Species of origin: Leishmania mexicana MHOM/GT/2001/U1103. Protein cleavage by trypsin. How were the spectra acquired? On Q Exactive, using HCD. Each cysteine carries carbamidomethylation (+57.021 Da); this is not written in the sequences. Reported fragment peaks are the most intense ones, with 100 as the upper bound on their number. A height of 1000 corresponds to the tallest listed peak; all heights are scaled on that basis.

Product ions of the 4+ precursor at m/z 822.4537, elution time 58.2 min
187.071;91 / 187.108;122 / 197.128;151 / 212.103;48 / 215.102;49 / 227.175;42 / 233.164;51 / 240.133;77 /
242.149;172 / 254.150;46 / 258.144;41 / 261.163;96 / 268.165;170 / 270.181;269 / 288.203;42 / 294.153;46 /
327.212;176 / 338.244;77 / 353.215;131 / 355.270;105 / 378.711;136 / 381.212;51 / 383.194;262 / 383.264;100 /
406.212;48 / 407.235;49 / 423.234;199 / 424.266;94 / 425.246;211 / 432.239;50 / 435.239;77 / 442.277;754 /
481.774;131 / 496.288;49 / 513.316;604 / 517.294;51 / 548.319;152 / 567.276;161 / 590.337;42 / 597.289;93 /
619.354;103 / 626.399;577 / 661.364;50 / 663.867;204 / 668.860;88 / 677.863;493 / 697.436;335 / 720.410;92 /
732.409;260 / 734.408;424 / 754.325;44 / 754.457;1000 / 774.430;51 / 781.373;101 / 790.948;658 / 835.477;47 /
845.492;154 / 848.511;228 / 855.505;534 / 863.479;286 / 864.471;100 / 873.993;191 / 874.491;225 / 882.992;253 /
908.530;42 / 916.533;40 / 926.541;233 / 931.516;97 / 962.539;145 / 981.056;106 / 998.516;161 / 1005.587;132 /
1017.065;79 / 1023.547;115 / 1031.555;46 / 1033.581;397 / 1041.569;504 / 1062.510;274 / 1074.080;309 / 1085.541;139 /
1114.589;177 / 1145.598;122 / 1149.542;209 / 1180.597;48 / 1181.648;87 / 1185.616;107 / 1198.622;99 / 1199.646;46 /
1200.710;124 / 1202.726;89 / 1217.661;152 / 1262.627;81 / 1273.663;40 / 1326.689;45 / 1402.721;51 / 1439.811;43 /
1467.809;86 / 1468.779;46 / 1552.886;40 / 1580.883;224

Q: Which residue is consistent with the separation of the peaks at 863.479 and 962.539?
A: The separation is 99.060, consistent with valine (V) at residue mass 99.068.

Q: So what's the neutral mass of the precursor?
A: Mass (neutral) 3285.786 Da, computed as (m/z − 1.00728) × 4.

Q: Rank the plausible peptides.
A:
  RVAPPPSSAVAPSHILPSPVADVDATGALAPAVR (0.99)

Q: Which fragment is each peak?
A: internal-AD (187.071), internal-DV-CO (187.108), internal-PV (197.128), internal-DV (215.102), internal-IL (227.175), internal-APA (240.133), internal-AVA (242.149), internal-SAV (258.144), b_5++ (261.163), internal-VAP (268.165), b_3 (327.212), internal-PSPV (381.212), internal-PVAD (383.194), b_4-NH3 (407.235), b_9-H2O++ (423.234), b_4 (424.266), y_4-NH3 (425.246), b_9++ (432.239), y_4 (442.277), b_10++ (481.774), y_5-NH3 (496.288), y_5 (513.316), b_11++ (517.294), internal-PSHIL (548.319), internal-PSPVAD (567.276), internal-PVADVD (597.289), y_6 (626.399), b_14-H2O++ (668.860), b_14++ (677.863), y_7 (697.436), b_15++ (734.408), y_8 (754.457), b_8-H2O (774.430), b_16++ (790.948), a_9 (835.477), y_9 (855.505), b_9 (863.479), b_18-H2O++ (873.993), b_18-H2O++ 13C (874.491), b_18++ (882.992), y_10-H2O (908.530), y_10 (926.541), b_19++ (931.516), b_10 (962.539), b_20++ (981.056), a_11 (1005.587), y_11-H2O (1023.547), b_11 (1033.581), y_11 (1041.569), b_22++ (1074.080), b_13-H2O (1199.646), b_13 (1217.661), y_14 (1326.689), a_15 (1439.811), b_15 (1467.809), a_16 (1552.886), b_16 (1580.883)

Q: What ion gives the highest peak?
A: The peak at m/z 754.457 comes from y_8, that is, the last 8 residues (GALAPAVR), charge 1+.

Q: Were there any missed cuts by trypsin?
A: The peptide has 1, after R1.

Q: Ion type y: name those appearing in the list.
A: y4, y5, y6, y7, y8, y9, y10, y11 and y14.

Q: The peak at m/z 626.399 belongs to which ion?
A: At m/z 626.399 the ion is y_6, which denotes the last 6 residues (LAPAVR), charge 1+.